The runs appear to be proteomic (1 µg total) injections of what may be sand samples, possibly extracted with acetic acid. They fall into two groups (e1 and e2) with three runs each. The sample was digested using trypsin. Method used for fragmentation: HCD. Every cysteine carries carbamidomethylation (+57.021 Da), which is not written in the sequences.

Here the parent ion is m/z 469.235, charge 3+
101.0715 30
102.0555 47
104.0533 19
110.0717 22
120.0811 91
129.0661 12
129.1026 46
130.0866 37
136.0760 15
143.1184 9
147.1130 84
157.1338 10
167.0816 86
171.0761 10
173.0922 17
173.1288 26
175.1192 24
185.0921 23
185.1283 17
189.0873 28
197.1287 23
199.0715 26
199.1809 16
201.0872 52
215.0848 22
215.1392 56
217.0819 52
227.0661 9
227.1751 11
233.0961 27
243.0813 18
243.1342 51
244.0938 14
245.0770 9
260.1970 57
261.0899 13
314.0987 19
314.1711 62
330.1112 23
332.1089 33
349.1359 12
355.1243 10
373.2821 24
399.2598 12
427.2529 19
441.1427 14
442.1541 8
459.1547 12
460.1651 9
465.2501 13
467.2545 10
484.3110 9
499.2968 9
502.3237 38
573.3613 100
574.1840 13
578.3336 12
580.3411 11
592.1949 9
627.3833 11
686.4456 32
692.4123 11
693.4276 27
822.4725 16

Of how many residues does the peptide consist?
12 residues long.

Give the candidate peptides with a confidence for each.
EMSEDQLAEIIK [0.99]

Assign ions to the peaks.
101.0715,Imm-Q
102.0555,a1
104.0533,Imm-M
129.1026,y1-18
130.0866,y1-17
147.1130,y1
233.0961,a2
243.0813,b2-18
260.1970,y2
261.0899,b2
314.0987,internal SED-18
314.1711,internal LAE
330.1112,b3-18
332.1089,internal SED
373.2821,y3
427.2529,internal LAEI
459.1547,b4-18
460.1651,internal SEDQ
484.3110,y4-18
502.3237,y4
573.3613,y5
574.1840,b5-18
592.1949,b5
686.4456,y6

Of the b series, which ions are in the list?
b2 and b5.

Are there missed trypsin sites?
No missed cleavages.

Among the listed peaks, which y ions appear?
y1, y2, y3, y4, y5 and y6.

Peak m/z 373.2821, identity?
m/z 373.2821 represents y3, namely the last 3 residues (IIK), charge 1+.